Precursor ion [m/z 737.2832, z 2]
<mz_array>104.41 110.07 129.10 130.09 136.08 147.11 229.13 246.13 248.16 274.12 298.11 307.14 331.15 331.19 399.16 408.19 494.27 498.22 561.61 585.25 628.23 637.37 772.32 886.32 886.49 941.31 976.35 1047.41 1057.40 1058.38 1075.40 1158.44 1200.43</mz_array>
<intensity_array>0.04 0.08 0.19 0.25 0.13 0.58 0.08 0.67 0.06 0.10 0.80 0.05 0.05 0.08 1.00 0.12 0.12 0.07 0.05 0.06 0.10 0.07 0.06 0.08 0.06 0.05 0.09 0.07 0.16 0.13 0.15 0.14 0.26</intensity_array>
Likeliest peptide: C(cam)IGC(cam)HTC(cam)SVTC(triox)K
Confidence: 0.90
Mods: carbamidomethylation on C1, carbamidomethylation on C4, carbamidomethylation on C7 and trioxidation on C11; Measured neutral mass: 1472.552 Da
Fragment matches:
ion	m/z
immonium H	110.07
y1-H2O	129.10
y1-NH3	130.09
y1	147.11
a2	246.13
b2	274.12
y2	298.11
b3	331.15
y3	399.16
y4	498.22
y5	585.25
b5	628.23
b8	976.35
a9	1047.41
b9-H2O	1057.40
b9	1075.40
b10-H2O	1158.44
y10	1200.43

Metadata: The sample derives from Enterobacter cloacae. Sample conditions: strain: ATCC 23355; material: cell lysate; extract: streptavidin enrichment of click-labelled proteins. The digesting enzyme was trypsin. The mass spectrometer was Q Exactive Plus. The peak lists were processed by MaxQuant, which moves fragments of known charge to their 1+ m/z.